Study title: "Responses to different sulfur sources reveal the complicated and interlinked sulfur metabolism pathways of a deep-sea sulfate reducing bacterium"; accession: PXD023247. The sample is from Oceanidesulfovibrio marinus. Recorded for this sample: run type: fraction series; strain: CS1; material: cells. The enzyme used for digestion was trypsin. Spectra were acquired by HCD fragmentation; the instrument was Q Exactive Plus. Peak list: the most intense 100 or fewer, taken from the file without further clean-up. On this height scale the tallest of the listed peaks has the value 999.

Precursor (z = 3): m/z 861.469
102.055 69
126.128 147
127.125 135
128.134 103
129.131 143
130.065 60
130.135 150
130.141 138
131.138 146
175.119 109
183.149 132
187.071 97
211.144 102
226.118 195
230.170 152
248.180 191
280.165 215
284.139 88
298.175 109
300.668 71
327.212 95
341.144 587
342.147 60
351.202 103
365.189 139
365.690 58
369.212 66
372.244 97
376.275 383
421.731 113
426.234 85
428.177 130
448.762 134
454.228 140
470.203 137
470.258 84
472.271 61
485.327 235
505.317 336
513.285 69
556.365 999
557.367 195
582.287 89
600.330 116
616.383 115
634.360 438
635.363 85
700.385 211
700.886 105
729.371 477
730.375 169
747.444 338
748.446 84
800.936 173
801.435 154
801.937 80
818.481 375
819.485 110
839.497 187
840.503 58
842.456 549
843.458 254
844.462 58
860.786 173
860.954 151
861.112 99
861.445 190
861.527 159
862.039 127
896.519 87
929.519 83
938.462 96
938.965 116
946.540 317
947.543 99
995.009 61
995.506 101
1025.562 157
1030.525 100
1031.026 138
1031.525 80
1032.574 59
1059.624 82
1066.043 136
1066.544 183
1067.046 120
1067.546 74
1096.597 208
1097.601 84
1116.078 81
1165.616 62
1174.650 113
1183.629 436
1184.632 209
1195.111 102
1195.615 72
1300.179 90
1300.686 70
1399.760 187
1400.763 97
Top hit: (tmt)-AALAPWGEASPQDIQALEEK(tmt), almost certain, 99%
PTMs: a TMT 6/10/11-plex tag on the N-terminus and a TMT 6/10/11-plex tag on K20
Elemental formula: C110[13C]8H186N26[15N]2O36
Monoisotopic mass: 2581.3794 Da
Explained intensity: 58%
Cleavages seen: 16 of 19
Measured neutral mass: 2581.385 Da
Matched peaks: 102.055 (immonium E); 126.128 (reporter); 127.125 (reporter); 128.134 (reporter); 129.131 (reporter); 130.135 (reporter); 130.141 (reporter); 131.138 (reporter); 187.071 (internal-GE); 226.118 (internal-PQ); 230.170 (intact tag); 284.139 (internal-PW); 341.144 (internal-PQD); 342.147 (internal-PQD M+1); 372.244 (b2+); 376.275 (y1+); 428.177 (internal-SPQD); 454.228 (internal-PQDI); 470.203 (internal-PWGE); 485.327 (b3+); 505.317 (y2+); 556.365 (b4+); 557.367 (b4+ M+1); 582.287 (internal-PQDIQ); 634.360 (y3+); 635.363 (y3+ M+1); 700.385 (y10++); 700.886 (y10++ M+1); 747.444 (y4+); 748.446 (y4+ M+1); 818.481 (y5+); 819.485 (y5+ M+1); 839.497 (b6+); 840.503 (b6+ M+1); 896.519 (b7+); 929.519 (y6-NH3+); 946.540 (y6+); 947.543 (y6+ M+1); 1025.562 (b8+); 1059.624 (y7+); 1096.597 (b9+); 1097.601 (b9+ M+1); 1165.616 (b10-H2O+); 1174.650 (y8+); 1183.629 (b10+); 1184.632 (b10+ M+1); 1399.760 (y10+); 1400.763 (y10+ M+1)